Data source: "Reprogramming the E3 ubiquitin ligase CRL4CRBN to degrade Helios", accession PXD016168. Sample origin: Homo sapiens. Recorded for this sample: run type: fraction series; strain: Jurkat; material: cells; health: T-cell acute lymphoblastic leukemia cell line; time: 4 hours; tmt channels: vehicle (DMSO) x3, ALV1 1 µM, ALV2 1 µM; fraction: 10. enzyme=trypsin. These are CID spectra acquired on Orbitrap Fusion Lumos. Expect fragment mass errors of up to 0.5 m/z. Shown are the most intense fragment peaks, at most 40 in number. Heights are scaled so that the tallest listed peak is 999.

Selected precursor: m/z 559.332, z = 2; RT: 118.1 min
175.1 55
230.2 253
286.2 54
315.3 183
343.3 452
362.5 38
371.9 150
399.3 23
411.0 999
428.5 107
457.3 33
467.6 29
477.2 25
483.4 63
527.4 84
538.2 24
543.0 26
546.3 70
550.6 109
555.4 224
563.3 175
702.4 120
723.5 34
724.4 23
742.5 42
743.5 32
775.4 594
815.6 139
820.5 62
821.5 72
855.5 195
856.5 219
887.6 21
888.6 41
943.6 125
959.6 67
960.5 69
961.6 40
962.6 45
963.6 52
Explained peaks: 175.1 -> y1 +R; 563.3 -> y4 +FLQ; 775.4 -> y6 +PD; 343.3 -> b1 +(tmt)-L; 555.4 -> b3 +PD; 702.4 -> b4 +F; 815.6 -> b5 +L; 943.6 -> b6 +Q; 286.2 -> y2-NH3; 399.3 -> y3-NH3; 546.3 -> y4-NH3; 315.3 -> a1; 527.4 -> a3; 550.6 -> parent-H2O²⁺
Hits:
#1 (tmt)-LPDFLQR, 98%
Modifications: a TMT 6/10/11-plex tag on the N-terminus
Monoisotopic mass: 1116.6494 Da
Matched intensity: 47%
Bonds covered: 5 of 6
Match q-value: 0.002
From protein: Serine/threonine-protein kinase ULK1 (ULK1, O75385)
Residues: 608-614
Taxon: Homo sapiens